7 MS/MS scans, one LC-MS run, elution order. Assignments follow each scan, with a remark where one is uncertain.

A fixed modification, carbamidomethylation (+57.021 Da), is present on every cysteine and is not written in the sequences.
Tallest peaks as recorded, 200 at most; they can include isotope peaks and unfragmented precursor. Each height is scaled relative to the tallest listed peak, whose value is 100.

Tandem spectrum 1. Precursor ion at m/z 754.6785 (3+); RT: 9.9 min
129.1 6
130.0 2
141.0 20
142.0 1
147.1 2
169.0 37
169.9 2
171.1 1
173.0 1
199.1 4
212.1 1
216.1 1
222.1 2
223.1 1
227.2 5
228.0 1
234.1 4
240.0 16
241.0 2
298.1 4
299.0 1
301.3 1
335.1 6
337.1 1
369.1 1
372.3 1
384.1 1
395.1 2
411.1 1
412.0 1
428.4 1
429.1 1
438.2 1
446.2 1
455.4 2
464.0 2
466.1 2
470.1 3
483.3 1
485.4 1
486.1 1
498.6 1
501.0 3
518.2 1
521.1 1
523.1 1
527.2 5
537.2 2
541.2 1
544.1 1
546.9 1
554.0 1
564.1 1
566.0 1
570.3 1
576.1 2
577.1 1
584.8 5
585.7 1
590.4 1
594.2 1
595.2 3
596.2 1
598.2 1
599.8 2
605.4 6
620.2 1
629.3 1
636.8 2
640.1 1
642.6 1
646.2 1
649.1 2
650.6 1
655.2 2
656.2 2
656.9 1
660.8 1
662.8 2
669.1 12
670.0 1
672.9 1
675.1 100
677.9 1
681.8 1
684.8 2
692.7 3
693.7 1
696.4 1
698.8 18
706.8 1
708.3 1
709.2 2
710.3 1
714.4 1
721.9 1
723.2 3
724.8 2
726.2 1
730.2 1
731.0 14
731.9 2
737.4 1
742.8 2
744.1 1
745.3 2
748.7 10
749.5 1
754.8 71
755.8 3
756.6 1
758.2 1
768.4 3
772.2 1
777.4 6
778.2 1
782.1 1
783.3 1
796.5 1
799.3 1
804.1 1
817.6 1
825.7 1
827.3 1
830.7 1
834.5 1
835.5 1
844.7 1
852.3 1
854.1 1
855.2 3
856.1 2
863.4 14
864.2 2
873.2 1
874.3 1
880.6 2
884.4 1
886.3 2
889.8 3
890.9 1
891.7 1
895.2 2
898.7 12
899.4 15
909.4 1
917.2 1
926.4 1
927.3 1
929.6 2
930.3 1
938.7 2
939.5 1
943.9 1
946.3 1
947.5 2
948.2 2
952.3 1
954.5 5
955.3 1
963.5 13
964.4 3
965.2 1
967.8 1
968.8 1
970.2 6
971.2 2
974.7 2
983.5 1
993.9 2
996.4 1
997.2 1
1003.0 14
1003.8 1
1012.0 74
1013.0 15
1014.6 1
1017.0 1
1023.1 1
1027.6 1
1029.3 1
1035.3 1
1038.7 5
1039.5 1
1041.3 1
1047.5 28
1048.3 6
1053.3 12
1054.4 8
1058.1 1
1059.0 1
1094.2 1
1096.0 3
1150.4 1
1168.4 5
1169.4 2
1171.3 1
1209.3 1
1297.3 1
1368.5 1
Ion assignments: y1 (147.1) | y2 (234.1) | y3 (335.1) | y5 (595.2) | y6 (723.2) | y10 (1053.3) | y10(2+) (527.2) | y11 (1168.4) | y11(2+) (584.8) | y15(2+) (777.4) | y17(2+) (863.4) | y18(2+) (899.4) | y19(2+) (963.5) | y20(2+) (1012.0) | y20(3+) (675.1) | y21(2+) (1047.5) | y21(3+) (698.8) | y22(2+) (1096.0) | y22(3+) (731.0) | b2 (169.0) | b3 (240.0) | b6 (537.2) | b8 (709.2) | b13(2+) (605.4) | y1-H2O (129.1) | y20-H2O(2+) (1003.0) | a2 (141.0) | y20-H2O(3+) or b15-NH3(2+) (669.1) | y5 13C (596.2) | b8 13C (710.3) | y10 13C (1054.4) | y11 13C (1169.4)
Shortlist:
1. APAPEAGDGKAEN(deam)GSGEKMETSK [almost certain, 99%]
Chemical formula: C91H148N26O39S
Observed mass: 2261.014 Da

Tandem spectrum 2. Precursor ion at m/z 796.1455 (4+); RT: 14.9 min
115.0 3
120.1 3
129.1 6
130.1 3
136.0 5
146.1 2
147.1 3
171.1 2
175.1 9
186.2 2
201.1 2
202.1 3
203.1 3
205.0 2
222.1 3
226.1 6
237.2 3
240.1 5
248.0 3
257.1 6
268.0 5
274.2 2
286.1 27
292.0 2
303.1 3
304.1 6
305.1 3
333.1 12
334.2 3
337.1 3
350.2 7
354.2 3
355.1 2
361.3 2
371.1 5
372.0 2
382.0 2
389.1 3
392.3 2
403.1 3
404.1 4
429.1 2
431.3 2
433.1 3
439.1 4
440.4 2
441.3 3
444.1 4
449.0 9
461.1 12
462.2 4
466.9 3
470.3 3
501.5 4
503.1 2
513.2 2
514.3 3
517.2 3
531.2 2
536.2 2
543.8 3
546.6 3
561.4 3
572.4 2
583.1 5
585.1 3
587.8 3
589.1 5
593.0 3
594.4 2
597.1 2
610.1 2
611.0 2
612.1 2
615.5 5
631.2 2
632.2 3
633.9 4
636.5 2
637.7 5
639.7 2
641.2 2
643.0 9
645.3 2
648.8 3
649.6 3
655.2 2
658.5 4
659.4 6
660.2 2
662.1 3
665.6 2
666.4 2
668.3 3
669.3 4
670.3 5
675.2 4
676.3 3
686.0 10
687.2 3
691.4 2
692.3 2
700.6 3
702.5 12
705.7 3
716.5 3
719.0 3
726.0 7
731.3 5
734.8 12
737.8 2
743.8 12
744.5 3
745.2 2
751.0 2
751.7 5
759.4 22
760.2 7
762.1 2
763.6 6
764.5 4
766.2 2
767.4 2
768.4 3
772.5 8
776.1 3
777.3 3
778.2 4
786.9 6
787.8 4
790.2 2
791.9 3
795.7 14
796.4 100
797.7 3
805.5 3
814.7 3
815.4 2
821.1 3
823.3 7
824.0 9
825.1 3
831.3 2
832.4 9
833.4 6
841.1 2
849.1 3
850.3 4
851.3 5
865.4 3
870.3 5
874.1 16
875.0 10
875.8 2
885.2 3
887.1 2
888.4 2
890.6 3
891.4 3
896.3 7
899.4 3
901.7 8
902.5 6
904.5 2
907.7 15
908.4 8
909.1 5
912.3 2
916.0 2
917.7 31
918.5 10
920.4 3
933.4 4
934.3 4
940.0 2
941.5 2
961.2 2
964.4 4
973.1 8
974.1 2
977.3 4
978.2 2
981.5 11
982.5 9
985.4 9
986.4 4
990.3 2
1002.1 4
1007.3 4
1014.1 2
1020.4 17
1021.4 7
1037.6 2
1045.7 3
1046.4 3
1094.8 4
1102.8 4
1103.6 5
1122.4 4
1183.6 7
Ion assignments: y1 (175.1) | y2 (303.1) | y4 (513.2) | y5 (669.3) | y12(2+) (702.5) | y13(2+) (759.4) | y15(2+) (874.1) | y16(2+) (917.7) | y17(2+) (981.5) | y18(2+) (1045.7) | y19(2+) (1102.8) | y23(3+) (907.7) | b2 (205.0) | b3 (333.1) | b4 (461.1) | b6 (686.0) | b8 (977.3) | b13(2+) (768.4) | b18(2+) (1020.4) | b7-H2O (831.3) | Y immonium (136.0) | b4 13C (462.2) | b6 13C (687.2) | b8 13C (978.2)
Shortlist:
1. FGQQPQYQNQQSTQNSSSYVPNRPIKR with an M+1 precursor [almost certain, 98%]
Chemical formula: C136H210N44O45
Observed mass: 3180.553 Da (M+1 peak)

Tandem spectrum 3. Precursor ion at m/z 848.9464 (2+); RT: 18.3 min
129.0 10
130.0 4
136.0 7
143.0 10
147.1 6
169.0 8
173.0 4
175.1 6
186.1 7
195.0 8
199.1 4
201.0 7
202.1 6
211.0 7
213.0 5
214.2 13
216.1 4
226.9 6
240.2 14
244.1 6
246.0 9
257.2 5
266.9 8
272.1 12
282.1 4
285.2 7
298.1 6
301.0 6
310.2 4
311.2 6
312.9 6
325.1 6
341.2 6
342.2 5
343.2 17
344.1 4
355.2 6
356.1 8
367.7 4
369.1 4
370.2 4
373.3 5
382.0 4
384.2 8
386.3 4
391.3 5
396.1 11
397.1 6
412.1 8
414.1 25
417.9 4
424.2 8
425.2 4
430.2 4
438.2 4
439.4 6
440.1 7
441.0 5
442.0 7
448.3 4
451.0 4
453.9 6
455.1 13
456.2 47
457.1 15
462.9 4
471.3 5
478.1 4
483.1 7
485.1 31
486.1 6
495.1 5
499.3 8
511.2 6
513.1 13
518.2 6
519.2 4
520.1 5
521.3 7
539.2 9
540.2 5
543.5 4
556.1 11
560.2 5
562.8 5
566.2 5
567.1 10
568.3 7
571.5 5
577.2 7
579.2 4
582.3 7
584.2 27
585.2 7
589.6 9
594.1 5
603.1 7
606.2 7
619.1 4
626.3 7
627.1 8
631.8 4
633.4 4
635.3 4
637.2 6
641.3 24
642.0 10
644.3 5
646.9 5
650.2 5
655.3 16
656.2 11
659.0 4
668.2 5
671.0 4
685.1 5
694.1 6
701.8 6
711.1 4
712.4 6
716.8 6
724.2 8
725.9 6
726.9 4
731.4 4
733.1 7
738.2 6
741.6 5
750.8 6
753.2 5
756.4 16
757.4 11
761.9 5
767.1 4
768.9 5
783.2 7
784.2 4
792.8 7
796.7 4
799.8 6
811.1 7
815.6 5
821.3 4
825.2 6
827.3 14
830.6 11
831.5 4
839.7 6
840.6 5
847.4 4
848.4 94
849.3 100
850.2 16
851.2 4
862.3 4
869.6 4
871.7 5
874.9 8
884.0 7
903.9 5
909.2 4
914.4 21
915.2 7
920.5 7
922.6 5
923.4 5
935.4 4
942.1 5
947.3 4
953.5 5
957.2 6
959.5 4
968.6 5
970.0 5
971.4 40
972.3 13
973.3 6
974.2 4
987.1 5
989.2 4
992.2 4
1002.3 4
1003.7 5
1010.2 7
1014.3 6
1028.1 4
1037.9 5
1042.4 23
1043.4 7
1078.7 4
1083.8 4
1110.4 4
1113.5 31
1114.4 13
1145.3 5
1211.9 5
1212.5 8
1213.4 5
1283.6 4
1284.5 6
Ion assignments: y1 (147.1) | y2 (246.0) | y4 (456.2) | y6 (641.3) | y7 (756.4) | y8 (827.3) | y9 (914.4) | y10 (971.4) | y11 (1042.4) | y12 (1113.5) | y13 (1212.5) | y14 (1283.6) | b2 (143.0) | b4 (285.2) | b5 (414.1) | b6 (485.1) | b8 (655.3) | b10 (783.2) | y14-H2O(2+) (633.4) | b5-H2O (396.1) | b8-H2O (637.2) | y5-NH3 or b7-NH3 (567.1) | b7 or y5 (584.2) | b6 13C (486.1) | b10 13C (784.2) | y10 13C (972.3) | y11 13C (1043.4) | y12 13C (1114.4)
Shortlist:
1. AAAAEAVAAGSAN(deam)GQPLVK [highly likely, 85%]
2. AAAAEAVAAGSANGQ(deam)PLVK [less likely, 10%]
These differ only in where the modification sits.
Chemical formula: C72H121N21O26
Observed mass: 1695.878 Da

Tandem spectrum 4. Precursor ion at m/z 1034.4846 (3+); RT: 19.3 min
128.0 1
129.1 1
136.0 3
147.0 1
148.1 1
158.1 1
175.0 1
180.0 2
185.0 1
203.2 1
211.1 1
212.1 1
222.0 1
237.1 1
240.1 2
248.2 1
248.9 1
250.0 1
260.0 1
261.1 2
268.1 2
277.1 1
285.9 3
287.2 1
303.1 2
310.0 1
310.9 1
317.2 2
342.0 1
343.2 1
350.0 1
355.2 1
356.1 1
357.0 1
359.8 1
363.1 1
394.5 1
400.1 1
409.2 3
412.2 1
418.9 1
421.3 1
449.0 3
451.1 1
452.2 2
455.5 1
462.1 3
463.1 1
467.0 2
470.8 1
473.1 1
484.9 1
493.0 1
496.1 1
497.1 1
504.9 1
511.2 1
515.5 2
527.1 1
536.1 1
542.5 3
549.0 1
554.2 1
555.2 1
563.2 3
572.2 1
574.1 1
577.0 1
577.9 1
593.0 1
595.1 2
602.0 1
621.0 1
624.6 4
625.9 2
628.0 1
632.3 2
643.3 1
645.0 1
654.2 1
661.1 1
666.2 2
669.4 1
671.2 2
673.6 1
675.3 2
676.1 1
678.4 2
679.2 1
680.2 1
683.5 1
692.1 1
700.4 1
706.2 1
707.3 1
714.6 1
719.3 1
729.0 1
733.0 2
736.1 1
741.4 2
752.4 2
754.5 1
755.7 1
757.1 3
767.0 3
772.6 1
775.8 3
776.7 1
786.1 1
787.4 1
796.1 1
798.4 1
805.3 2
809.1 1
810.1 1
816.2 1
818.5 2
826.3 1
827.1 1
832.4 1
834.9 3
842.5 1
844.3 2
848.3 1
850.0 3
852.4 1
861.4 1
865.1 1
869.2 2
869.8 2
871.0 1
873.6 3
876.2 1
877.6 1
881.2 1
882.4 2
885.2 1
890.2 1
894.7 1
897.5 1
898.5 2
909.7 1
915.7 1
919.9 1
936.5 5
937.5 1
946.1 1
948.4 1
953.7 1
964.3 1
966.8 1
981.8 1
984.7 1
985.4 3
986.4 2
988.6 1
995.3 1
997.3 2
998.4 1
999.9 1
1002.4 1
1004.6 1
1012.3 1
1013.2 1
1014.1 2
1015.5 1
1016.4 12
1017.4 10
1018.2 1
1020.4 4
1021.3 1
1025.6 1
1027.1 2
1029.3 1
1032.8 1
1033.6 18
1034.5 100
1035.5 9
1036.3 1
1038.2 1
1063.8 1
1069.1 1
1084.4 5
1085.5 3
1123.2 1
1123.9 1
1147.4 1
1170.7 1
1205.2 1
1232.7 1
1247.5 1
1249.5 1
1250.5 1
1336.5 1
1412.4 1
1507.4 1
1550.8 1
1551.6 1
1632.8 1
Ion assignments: no assignments
Shortlist: no peptide assigned
Observed mass: 3100.432 Da

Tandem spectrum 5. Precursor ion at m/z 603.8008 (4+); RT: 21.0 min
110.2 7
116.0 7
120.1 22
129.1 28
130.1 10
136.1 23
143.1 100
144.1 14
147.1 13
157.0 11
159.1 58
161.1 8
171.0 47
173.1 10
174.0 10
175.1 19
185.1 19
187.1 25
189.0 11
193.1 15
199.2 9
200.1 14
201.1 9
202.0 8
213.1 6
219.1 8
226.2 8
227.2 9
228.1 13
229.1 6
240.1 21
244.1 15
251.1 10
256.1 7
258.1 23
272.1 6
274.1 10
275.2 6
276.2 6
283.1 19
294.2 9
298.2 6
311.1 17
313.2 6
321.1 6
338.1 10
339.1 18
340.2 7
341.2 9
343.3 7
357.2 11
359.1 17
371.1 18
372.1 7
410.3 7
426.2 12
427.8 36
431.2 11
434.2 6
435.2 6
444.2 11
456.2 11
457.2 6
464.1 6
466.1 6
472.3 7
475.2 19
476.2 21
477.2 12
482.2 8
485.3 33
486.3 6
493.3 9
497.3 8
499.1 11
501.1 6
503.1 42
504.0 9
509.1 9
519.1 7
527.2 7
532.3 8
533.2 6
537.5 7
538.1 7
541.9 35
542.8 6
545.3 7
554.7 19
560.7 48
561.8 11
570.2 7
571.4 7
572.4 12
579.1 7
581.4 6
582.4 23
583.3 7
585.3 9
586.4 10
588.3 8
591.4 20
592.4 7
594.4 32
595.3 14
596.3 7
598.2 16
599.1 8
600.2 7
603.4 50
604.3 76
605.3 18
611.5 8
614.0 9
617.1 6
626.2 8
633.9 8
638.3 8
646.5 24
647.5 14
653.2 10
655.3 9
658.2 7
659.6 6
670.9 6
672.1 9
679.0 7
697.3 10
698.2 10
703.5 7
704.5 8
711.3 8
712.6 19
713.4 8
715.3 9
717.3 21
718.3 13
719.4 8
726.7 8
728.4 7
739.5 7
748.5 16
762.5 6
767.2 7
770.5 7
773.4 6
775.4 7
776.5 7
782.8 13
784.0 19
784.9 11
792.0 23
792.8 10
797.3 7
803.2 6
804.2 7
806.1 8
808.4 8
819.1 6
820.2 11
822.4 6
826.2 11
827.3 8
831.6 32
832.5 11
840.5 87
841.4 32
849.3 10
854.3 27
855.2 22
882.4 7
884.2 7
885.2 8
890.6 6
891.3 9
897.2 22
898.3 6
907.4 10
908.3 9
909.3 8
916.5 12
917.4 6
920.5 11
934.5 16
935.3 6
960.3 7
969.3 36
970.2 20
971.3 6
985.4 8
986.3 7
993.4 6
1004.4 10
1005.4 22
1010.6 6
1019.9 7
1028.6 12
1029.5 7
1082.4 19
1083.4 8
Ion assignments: y1 (175.1) | y2 (338.1) | y3 (475.2) | y5 (717.3) | y6 (854.3) | y6(2+) (427.8) | y7 (969.3) | y7(2+) (485.3) | y8 (1082.4) | y8(2+) (541.9) | y12(2+) (748.5) | y13(2+) (792.0) | y14(2+) (840.5) | y14(3+) (560.7) | y15(3+) (594.4) | y16(2+) (934.5) | y18(2+) (1028.6) | b2 (171.0) | b3 (258.1) | b4 (357.2) | b5 (444.2) | b6 (545.3) | a2 (143.1) | Y immonium (136.1) | y5 13C (718.3) | y7 13C (970.2) | y8 13C (1083.4)
Shortlist:
1. GISVSTSTPSADQVLN(deam)HLEHYR [almost certain, 98%]
Chemical formula: C103H162N30O37
Observed mass: 2411.174 Da

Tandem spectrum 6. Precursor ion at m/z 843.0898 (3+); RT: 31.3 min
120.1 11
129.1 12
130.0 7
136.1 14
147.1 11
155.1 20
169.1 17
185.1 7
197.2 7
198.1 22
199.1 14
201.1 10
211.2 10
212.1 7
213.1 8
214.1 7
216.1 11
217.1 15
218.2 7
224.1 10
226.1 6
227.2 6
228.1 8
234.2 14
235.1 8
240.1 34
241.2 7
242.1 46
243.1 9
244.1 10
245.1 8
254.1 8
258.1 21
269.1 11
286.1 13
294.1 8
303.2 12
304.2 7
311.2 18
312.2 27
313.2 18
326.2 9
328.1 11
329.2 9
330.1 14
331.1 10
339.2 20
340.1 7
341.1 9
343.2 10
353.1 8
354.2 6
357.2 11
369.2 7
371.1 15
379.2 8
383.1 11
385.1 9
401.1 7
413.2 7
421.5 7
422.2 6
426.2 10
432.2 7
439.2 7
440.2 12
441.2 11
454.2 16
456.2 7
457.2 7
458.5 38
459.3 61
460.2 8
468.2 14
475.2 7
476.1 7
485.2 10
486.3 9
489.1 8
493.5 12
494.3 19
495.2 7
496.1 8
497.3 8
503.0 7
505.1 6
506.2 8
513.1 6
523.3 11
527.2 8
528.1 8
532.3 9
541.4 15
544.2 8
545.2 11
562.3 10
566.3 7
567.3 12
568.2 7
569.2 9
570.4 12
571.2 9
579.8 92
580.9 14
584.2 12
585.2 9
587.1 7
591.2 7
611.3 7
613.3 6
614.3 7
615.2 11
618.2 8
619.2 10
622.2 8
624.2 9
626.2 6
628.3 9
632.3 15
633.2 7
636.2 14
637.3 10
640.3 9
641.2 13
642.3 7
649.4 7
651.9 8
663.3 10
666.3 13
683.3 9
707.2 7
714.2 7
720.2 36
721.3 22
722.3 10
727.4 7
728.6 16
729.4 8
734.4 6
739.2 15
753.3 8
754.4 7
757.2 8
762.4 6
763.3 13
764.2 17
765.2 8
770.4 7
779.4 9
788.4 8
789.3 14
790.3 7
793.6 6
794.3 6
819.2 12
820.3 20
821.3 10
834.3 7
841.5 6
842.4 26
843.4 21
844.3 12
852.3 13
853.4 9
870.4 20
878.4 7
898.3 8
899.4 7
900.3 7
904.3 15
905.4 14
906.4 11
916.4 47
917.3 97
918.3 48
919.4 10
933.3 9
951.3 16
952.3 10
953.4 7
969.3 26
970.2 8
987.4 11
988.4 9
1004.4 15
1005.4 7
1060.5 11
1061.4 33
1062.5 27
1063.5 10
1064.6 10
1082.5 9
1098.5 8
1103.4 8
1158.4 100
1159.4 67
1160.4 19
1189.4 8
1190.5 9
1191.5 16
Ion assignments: y3 (432.2) | y4 (545.2) | y5 (632.3) | y6 (763.3) | y7 (820.3) | y8 (917.3) | y8(2+) (459.3) | y9 (1004.4) | y10 (1061.4) | y11 (1158.4) | y11(2+) (579.8) | y15(2+) (779.4) | b4 (401.1) | b7 (757.2) | b8 (870.4) | b9 (969.3) | b10 (1082.5) | y4-H2O (527.2) | y8-NH3 (900.3) | b6-H2O (624.2) | b7-H2O (739.2) | b8-H2O (852.3) | y12(2+) or y5-NH3 (615.2) | y5 13C (633.2) | y7 13C (821.3) | b8-H2O 13C (853.4) | y8 13C (918.3) | b9 13C (970.2) | y9 13C (1005.4) | y10 13C (1062.5) | y11 13C (1159.4)
Shortlist:
1. ESSPLQDIVLQSAPGSPGMSLEQR with an M+1 precursor [almost certain, 99%]
Chemical formula: C106H176N30O39S
Observed mass: 2526.248 Da (M+1 peak)

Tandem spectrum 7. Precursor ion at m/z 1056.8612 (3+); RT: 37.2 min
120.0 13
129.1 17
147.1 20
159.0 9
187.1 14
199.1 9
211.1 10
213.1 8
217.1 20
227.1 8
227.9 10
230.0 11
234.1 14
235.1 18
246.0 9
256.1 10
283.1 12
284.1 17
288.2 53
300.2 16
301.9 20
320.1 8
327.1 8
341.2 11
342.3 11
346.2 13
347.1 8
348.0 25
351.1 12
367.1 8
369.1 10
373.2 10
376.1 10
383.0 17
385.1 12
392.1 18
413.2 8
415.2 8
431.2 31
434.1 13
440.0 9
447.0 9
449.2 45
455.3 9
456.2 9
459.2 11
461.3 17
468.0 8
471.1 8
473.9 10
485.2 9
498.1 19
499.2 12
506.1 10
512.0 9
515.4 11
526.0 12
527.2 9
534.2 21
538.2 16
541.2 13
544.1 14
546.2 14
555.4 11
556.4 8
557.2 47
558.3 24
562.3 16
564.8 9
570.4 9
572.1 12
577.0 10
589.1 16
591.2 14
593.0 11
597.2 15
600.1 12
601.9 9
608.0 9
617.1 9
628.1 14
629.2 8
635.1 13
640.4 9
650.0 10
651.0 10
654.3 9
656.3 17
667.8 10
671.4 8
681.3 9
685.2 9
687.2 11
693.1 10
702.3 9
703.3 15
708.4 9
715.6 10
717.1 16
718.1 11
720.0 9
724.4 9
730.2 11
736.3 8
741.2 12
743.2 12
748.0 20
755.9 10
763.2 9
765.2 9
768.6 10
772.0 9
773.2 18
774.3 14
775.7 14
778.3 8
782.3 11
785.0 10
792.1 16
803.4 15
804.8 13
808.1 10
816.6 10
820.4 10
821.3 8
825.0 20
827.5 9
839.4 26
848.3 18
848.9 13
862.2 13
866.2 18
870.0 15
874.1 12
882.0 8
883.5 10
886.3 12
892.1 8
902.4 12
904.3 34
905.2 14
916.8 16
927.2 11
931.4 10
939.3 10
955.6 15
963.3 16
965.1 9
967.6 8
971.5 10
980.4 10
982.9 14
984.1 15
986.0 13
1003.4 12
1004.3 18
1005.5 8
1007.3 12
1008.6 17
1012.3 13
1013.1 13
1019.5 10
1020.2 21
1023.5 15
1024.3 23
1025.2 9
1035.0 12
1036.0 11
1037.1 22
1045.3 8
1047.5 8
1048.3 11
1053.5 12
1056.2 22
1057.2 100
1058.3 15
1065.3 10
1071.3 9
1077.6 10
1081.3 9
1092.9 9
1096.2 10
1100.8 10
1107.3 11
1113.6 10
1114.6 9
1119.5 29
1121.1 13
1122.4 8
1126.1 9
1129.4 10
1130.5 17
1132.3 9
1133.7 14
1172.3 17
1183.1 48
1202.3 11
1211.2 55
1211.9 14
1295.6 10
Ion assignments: y2 (288.2) | y4 (589.1) | y5 (702.3) | y6 (773.2) | y7 (886.3) | y10 (1172.3) | y15(2+) (848.3) | y18(2+) (1020.2) | y21(2+) (1183.1) | y22(2+) (1211.2) | b3 (301.9) | b4 (449.2) | b6 (748.0) | b10 (1130.5)
Shortlist:
1. ITSM(ox)LWGPLDETIITGHDN(deam)GNIAIWDIR [more likely than not, 65%]
2. ITSM(ox)LWGPLDETIITGHDNGN(deam)IAIWDIR [less likely, 20%]
These differ only in where the modification sits.
Observed mass: 3167.562 Da

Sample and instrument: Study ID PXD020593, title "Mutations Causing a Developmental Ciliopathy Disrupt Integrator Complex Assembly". Organisms in this study: Drosophila melanogaster and Homo sapiens. Digestion enzyme: trypsin. Source instrument: Orbitrap Fusion. The fragment scans are low resolution (about ±0.5 m/z).